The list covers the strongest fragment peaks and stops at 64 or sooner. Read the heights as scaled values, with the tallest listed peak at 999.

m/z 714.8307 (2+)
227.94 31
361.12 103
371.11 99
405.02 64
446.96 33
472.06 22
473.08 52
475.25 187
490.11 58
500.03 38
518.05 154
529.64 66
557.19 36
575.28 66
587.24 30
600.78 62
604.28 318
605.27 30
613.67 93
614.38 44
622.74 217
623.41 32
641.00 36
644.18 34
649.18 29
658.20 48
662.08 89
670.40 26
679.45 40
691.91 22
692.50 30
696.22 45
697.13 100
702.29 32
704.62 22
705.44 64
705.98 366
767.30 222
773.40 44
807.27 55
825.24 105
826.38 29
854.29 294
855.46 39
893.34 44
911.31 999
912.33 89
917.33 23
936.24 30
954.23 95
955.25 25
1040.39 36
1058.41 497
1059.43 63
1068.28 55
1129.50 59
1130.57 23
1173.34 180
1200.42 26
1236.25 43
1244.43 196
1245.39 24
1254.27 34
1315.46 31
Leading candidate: IAADFGSYENWR, probability 99%
PTMs: none | Elemental formula: C65H89N17O20 | Theoretical neutral mass: 1427.6470 Da | Share of listed intensity explained: 82% | Backbone bonds with an ion: 10 of 11 | Order not shown by the fragments: W11-R12
Peaks accounted for:
361.12	y2
371.11	b4
475.25	y3
490.11	a5
518.05	b5
529.64	y8++
557.19	b6-H2O
575.28	b6
604.28	y4
605.27	y4 isotope
613.67	y10-H2O++
622.74	y10++
644.18	b7-H2O
658.20	y11++
662.08	b7
705.98	prec-H2O++
767.30	y5
807.27	b8-H2O
825.24	b8
826.38	b8 isotope
854.29	y6
855.46	y6 isotope
893.34	y7-H2O
911.31	y7
912.33	y7 isotope
936.24	b9-H2O
954.23	b9
955.25	b9 isotope
1058.41	y8
1059.43	y8 isotope
1068.28	b10
1173.34	y9
1244.43	y10
1245.39	y10 isotope
1315.46	y11

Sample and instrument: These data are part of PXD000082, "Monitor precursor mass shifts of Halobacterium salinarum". Organisms in this study: Halobacterium salinarum and Homo sapiens. Cells lysed; gas vesicles removed by flotation and ultracentrifugation (GV-depleted lysate); proteins trypsin-digested, C18 spin-column cleanup; LC-MS/MS on LTQ-Orbitrap XL, SEQUEST search. Digestion of the proteins employed trypsin. How were the ions fragmented? By CID. Fragment m/z values are accurate only to about 0.5.